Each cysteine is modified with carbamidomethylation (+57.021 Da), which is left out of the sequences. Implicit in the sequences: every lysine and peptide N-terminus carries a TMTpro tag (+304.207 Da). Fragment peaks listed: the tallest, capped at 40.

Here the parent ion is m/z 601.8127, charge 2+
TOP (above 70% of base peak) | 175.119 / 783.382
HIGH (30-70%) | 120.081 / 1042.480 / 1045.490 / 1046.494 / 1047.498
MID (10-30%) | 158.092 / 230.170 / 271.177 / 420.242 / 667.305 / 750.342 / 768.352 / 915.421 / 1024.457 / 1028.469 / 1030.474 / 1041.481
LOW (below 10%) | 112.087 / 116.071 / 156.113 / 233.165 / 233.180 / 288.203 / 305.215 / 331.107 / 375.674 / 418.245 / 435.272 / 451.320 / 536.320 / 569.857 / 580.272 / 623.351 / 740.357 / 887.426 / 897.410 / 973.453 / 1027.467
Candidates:
#1 DCSTFLR	99%
Calculated mass: 1201.6086 Da
Mass error: +1.9 ppm
Bond coverage: 6 of 6
Source protein: DNA-directed RNA polymerase II subunit RPB2 (POLR2B, P30876)
Residues: 891-897
Species: Homo sapiens
Residues the ladder does not order: none
Explained peaks:
ion	m/z
R-NH3 immonium	112.087
F immonium	120.081
y1-NH3	158.092
y1	175.119
y2-NH3	271.177
y2	288.203
tag ion	305.215
y3-NH3	418.245
b1	420.242
y3	435.272
y4	536.320
b2	580.272
y5	623.351
b3	667.305
a4	740.357
b4-H2O	750.342
b4	768.352
y6	783.382
a5	887.426
b5-H2O	897.410
b5	915.421

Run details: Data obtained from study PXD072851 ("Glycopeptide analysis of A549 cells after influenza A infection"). The sample: organism: Homo sapiens; influenza A virus; strain: A549; material: cells; fraction: F14. The enzyme used for digestion was trypsin. The technique used to fragment the peptides was HCD.